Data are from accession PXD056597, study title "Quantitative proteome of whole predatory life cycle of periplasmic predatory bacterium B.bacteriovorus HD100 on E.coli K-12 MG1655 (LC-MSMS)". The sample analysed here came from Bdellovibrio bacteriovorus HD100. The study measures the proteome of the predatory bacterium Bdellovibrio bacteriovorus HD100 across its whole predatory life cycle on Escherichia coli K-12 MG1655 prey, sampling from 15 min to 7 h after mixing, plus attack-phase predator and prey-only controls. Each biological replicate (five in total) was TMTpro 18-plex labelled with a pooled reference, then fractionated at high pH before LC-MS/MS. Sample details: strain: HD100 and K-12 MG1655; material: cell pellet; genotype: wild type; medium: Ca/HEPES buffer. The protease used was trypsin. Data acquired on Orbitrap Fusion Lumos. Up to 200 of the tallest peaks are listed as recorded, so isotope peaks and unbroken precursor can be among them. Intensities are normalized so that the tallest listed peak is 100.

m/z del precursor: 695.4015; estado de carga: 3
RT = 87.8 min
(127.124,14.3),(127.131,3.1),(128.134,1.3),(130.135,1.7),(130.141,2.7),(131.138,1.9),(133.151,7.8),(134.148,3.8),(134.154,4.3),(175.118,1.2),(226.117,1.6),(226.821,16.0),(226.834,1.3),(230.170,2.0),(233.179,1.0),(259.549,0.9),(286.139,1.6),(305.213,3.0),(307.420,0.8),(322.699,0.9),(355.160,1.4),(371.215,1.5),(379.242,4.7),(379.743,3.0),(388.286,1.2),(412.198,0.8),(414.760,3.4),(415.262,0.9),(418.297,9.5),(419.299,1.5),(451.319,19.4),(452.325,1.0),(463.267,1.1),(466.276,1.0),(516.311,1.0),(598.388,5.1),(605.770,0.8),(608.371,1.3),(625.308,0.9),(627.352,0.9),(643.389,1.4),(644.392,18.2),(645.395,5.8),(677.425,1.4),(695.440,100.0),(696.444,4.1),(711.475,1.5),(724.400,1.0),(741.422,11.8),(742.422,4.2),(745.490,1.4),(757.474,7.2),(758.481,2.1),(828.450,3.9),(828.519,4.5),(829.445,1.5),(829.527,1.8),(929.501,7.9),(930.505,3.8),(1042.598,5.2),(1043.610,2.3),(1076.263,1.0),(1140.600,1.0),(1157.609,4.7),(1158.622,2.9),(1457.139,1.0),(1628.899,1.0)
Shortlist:
#1 [TMTpro]-LPELAVDLTSPQEVIR	confident
Modified residues: a TMTpro tag on the N-terminus
Error: -1.1 ppm
Intensity explained: 45%
Bonds covered: 11 of 15
From protein: Putative ATP-dependent helicase (yejH, Q6MH75)
Residues the ladder does not order: P2-E3, P11-Q12, E13-I15
Interpreted peaks:
y1 175.118
y4 516.311
y6 741.422
y6^2+ 371.215
y7 828.450
y8 929.501
y10 1157.609
b1 418.297
b3 644.392
b4 757.474
b5 828.519
b7 1042.598
y6-17 724.400
int. PQ 226.117
int. AVD 286.139
int. PQE 355.160
cleaved tag 305.213
reporter ion 127.124
reporter ion 127.131
reporter ion 128.134
reporter ion 130.135
reporter ion 130.141
reporter ion 131.138
reporter ion 133.151
reporter ion 134.148
reporter ion 134.154
b1 M+1 419.299
b3 M+1 645.395
y6 M+1 742.422
b4 M+1 758.481
b5 M+1 829.527
y8 M+1 930.505
b7 M+1 1043.610
y10 M+1 1158.622